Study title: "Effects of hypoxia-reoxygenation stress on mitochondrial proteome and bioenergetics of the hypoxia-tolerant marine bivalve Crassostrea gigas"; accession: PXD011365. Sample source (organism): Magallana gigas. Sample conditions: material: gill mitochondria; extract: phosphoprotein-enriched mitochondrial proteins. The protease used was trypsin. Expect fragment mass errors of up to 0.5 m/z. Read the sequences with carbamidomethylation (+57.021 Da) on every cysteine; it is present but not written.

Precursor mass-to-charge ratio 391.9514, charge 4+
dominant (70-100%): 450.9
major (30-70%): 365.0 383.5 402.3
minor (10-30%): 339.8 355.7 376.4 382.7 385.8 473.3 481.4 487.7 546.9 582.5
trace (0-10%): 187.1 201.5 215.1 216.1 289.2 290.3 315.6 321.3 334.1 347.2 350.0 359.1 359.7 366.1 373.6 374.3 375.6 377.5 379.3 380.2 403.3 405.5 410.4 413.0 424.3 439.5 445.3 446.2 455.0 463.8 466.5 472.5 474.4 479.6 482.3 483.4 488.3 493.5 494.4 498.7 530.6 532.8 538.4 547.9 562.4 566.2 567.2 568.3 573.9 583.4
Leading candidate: SQLLHMHNMALNR [confident]
Molecular formula: C65H109N23O18S2
Monoisotopic mass: 1563.7762 Da
Mass error: +0.2 ppm
Bond coverage: 7 of 12
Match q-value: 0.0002
Precursor neutral mass: 1563.776 Da
Order not shown by the fragments: S1-Q2, L3-M6, N12-R13
Ions assigned: 216.1: b2, 289.2: y2, 355.7: b6 2+, 359.7: y6 2+, 365.0: b9 3+, 402.3: y3, 403.3: y3 isotope, 450.9: y11 3+, 473.3: y4, 481.4: b8 2+, 493.5: y12 3+ or y8 2+, 546.9: b9 2+, 582.5: b10 2+